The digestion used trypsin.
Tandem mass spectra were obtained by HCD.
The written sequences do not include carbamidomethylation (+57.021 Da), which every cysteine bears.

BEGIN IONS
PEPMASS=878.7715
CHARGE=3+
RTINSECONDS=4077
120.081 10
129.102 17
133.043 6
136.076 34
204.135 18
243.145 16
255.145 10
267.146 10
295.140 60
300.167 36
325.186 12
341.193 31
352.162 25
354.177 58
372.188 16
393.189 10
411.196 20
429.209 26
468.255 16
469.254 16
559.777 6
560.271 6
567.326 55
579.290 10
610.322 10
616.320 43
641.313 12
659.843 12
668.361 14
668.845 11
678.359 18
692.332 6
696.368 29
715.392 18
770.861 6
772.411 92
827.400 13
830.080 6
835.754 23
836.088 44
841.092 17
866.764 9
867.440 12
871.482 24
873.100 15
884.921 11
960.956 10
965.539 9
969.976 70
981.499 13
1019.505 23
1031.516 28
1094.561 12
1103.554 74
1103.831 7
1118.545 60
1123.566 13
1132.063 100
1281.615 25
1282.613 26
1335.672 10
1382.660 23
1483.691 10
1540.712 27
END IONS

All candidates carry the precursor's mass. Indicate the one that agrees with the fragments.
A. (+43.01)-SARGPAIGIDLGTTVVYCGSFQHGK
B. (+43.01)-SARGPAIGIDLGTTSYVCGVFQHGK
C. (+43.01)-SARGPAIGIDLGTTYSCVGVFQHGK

Selected: C, (+43.01)-SARGPAIGIDLGTTYSCVGVFQHGK. Matched b and y ion counts: 15 for A, 18 for B and 21 for C.

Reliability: 0.99
Fragment assignments:
ion	m/z
imm F	120.08
y1-H2O	129.10
imm C(cam)	133.04
imm Y	136.08
y2	204.14
y3	341.19
y4	469.25
y10^2+	559.78
y5	616.32
y11^2+	641.31
b14-H2O^2+	668.36
b14-NH3^2+	668.85
b7-H2O	678.36
b7	696.37
y6	715.39
y14^2+	770.86
y7	772.41
y15^2+	827.40
y8	871.48
precursor-NH3^3+	873.10
y16^2+	884.92
y18-H2O^2+	960.96
y18^2+	969.98
b10	981.50
y9	1031.52
y10	1118.55
y11	1281.62
y11 isotope	1282.61
y12	1382.66
y13	1483.69
y14	1540.71